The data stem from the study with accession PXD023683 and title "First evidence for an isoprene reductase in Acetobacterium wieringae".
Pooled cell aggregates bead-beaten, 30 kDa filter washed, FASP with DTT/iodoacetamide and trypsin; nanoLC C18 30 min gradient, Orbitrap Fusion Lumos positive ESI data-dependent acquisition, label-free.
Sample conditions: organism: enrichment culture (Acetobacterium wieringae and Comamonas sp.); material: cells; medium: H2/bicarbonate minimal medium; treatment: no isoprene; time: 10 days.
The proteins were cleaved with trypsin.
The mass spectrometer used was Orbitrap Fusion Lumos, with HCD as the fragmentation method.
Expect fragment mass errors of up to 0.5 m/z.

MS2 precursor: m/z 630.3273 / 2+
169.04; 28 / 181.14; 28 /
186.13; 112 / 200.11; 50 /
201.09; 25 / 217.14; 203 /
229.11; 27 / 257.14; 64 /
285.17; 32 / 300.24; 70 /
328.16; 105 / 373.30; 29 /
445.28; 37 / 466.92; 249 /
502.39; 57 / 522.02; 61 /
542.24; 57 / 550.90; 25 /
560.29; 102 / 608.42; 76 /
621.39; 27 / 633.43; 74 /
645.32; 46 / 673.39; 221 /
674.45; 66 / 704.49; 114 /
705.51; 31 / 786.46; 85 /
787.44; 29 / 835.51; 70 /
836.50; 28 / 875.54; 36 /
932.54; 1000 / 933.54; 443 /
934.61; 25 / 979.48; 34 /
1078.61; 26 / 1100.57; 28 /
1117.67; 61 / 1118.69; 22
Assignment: AAGQPMAMELIK (high)
Mods: none
Chemical formula: C54H94N14O16S2
Monoisotopic mass: 1258.6414 Da
Matched intensity: 63%
Cleavages seen: 8 of 11
Observed mass: 1258.640 Da
Identified fragments:
169.04; 28 [?] / 181.14; 28 [?] /
186.13; 112 [?] / 200.11; 50 [b3] /
201.09; 25 [?] / 217.14; 203 [?] /
229.11; 27 [?] / 257.14; 64 [?] /
285.17; 32 [?] / 300.24; 70 [a4] /
328.16; 105 [b4] / 373.30; 29 [y3] /
445.28; 37 [?] / 466.92; 249 [y8 2+] /
502.39; 57 [y4] / 522.02; 61 [?] /
542.24; 57 [?] / 550.90; 25 [?] /
560.29; 102 [?] / 608.42; 76 [?] /
621.39; 27 [precursor-H2O 2+] / 633.43; 74 [y5] /
645.32; 46 [?] / 673.39; 221 [?] /
674.45; 66 [?] / 704.49; 114 [y6] /
705.51; 31 [y6 isotope] / 786.46; 85 [?] /
787.44; 29 [?] / 835.51; 70 [y7] /
836.50; 28 [y7 isotope] / 875.54; 36 [?] /
932.54; 1000 [y8] / 933.54; 443 [y8 isotope] /
934.61; 25 [?] / 979.48; 34 [?] /
1078.61; 26 [?] / 1100.57; 28 [y10-NH3] /
1117.67; 61 [y10] / 1118.69; 22 [y10 isotope]